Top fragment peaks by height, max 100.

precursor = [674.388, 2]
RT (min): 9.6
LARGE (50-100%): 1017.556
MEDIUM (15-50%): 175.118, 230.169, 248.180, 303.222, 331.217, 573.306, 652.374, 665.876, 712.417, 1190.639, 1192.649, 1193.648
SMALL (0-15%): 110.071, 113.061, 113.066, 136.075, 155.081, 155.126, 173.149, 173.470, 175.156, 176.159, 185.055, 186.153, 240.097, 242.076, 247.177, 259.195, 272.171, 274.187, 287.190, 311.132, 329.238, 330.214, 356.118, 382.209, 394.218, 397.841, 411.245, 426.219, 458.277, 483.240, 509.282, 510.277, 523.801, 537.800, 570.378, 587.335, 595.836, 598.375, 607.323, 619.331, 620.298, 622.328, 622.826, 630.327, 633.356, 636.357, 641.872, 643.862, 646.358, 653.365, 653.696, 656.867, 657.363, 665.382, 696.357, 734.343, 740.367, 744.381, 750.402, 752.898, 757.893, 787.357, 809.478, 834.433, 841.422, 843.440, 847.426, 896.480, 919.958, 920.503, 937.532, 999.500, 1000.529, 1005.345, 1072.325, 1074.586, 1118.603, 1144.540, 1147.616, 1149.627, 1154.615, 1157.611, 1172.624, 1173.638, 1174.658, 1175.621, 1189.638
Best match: (tmt)-TPGLNPQHVR
How sure: 0.99
Calculated monoisotopic mass: 1346.7622 Da
Matched intensity: 47%
Bonds covered: 8 of 9
Protein match: Pyruvate carboxylase (CTHT_0073000, G0SHQ5)
Location: 834-843
Taxon: Chaetomium thermophilum
Order not fixed by the main ion series: G3-L4
Fragment matches: 175.118 is y1+; 274.187 is y2+; 411.245 is y3+; 636.357 is y5+; 750.402 is y6+; 920.503 is y8+; 1017.556 is y9+; 509.282 is y9++; 331.217 is b1+; 598.375 is b4+; 712.417 is b5+; 809.478 is b6+; 937.532 is b7+; 1074.586 is b8+; 537.800 is b8++; 587.335 is b9++; 394.218 is y3-NH3+; 619.331 is y5-NH3+; 1000.529 is y9-NH3+; 303.222 is a1+; 570.378 is a4+; 665.382 is precursor-H2O++; 665.876 is precursor-NH3++; 155.081 is int PG; 382.209 is int PGLN; 110.071 is imm. H; 230.169 is whole tag

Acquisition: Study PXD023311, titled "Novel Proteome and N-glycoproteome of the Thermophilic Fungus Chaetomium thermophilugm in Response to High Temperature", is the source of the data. Organism(s): Thermochaetoides thermophila. Experimental condition: strain: CGMCC 3.17990; material: mycelium; medium: CCM medium; time: 3 days growth; temperature: 30, 50 and 55 °C mixed in one TMT set; fraction: 17. The digest was prepared with trypsin. Instrument used: Q Exactive Plus. Fragmentation used: HCD.